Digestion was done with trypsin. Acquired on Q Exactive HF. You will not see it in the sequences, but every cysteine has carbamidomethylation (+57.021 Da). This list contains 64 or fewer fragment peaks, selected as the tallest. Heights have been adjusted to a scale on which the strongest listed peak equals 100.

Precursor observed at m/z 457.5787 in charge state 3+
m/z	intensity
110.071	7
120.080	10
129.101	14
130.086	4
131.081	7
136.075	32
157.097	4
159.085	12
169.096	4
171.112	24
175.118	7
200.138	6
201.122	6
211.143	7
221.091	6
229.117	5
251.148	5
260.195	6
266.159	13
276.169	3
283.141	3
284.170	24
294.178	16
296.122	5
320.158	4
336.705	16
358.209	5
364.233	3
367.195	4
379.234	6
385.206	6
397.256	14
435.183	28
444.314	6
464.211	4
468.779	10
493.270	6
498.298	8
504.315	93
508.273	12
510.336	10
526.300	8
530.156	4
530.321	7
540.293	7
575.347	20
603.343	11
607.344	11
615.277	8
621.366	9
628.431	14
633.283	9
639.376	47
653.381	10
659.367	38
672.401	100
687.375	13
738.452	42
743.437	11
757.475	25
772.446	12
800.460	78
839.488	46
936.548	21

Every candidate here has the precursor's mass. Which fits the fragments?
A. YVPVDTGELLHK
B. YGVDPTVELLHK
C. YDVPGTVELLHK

Option B: YGVDPTVELLHK. b and y ions matched: 4 for A, 13 for B and 7 for C.

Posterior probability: 0.99
Annotated peaks: y2 284.170, y3 397.256, y4 510.336, y5 639.376, y6 738.452, y7 839.488, y8 936.548, y8++ 468.779, y9++ 526.300, b2 221.091, b3 320.158, b4 435.183, b6 633.283, y1-H2O 129.101, y1-NH3 130.086, y2-H2O 266.159, y5-H2O 621.366, b6-H2O 615.277, internal-LLH 364.233, internal-ELLH 493.270, internal-PTVELL 653.381, Imm-H 110.071, Imm-Y 136.075
Likely interfering peptide: IGAPAPLFK (2+), giving b2 171.112, y2 294.178, y4 504.315, y5 575.347, y6 672.401, y7 743.437, y8 800.460